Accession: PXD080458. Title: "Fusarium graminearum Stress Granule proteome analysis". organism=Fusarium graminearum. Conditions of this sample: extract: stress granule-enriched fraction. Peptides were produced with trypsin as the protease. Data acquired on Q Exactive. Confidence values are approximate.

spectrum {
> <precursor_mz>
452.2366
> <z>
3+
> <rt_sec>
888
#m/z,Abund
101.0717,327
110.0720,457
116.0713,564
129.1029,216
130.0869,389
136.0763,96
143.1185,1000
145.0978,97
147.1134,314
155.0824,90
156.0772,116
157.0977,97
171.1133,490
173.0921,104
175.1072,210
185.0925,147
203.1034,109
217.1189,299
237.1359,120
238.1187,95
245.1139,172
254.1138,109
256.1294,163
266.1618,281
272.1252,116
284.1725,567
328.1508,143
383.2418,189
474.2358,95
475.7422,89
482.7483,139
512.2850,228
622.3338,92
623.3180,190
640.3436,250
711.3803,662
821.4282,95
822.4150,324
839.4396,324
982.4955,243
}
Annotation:
147.1134,y1
284.1725,y2
383.2418,y3
512.2850,y4
640.3436,y5
711.3803,y6
839.4396,y7
982.4955,y8
171.1133,b2
129.1029,y1-H2O
130.0869,y1-NH3
266.1618,y2-H2O
622.3338,y5-H2O
623.3180,y5-NH3
821.4282,y7-H2O
822.4150,y7-NH3
482.7483,y8-H2O++
143.1185,a2
145.0978,int(AT-CO)
155.0824,int(AT-H2O)
173.0921,int(AT)
175.1072,int(TT-CO)
185.0925,int(TT-H2O)
203.1034,int(TT)
217.1189,int(TE(+14.02)-CO)
237.1359,int(VH)
245.1139,int(TE(+14.02))
254.1138,int(E(+14.02)Q-H2O)
272.1252,int(E(+14.02)Q)
101.0717,imm Q
110.0720,imm H
Suggested sequence: VATTE(+14.02)QAQEVHK, probability 90%
Molecular formula: C57H95N17O21; Monoisotopic mass: 1353.6888 Da; Error: -0.6 ppm; Intensity explained: 85%; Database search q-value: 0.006; Organism: Gibberella zeae; Precursor neutral mass: 1353.688 Da; Stretches of unproven order: V1-A2